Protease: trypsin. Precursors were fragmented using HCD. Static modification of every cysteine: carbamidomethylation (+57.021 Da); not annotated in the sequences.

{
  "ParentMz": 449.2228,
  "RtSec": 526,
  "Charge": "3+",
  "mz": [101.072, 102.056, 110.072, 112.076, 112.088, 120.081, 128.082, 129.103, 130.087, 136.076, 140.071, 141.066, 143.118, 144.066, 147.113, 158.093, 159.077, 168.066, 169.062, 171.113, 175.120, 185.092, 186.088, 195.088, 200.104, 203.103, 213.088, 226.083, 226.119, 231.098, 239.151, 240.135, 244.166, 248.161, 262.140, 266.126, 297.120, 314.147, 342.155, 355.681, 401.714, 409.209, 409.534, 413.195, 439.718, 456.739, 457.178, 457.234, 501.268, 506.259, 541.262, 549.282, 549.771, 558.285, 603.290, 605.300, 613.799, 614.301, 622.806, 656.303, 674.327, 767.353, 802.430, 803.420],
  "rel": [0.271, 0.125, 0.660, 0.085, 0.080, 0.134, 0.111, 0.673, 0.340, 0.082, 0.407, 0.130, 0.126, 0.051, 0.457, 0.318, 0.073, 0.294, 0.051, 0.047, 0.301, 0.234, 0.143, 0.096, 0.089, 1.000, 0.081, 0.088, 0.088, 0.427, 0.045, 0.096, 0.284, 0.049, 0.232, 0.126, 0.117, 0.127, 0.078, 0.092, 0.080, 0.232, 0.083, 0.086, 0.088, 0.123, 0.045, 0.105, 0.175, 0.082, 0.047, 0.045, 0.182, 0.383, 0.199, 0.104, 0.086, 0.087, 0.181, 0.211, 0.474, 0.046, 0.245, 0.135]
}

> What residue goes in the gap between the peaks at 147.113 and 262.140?
Between the peaks lies a gap of 115.027, matching aspartate (D), for which the residue mass is 115.027.

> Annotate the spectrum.
101.072  imm(Q)
102.056  imm(E)
110.072  imm(H)
120.081  imm(F)
129.103  y1-H2O
130.087  y1-NH3
147.113  y1
158.093  internal NA-CO
186.088  internal NA
195.088  internal GH
200.104  internal AQ
203.103  a2
213.088  b2-H2O
231.098  b2
262.140  y2
266.126  internal AGH
314.147  internal NAQ
342.155  internal GHF
401.714  y7²⁺
409.209  y3
413.195  internal AGHF
456.739  y8-H2O²⁺
457.234  y8-NH3²⁺
501.268  y9²⁺
549.282  y10-H2O²⁺
549.771  y10-NH3²⁺
558.285  y10²⁺
603.290  y5
613.799  y11-H2O²⁺
614.301  y11-H2O²⁺ 13C
622.806  y11²⁺
674.327  y6
802.430  y7

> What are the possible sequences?
TENAQKAGHFDK
Confidence: high, 99%

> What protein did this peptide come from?
Acetyl-CoA acetyltransferase, cytosolic (ACAT2, Q9BWD1), residues 189 to 200.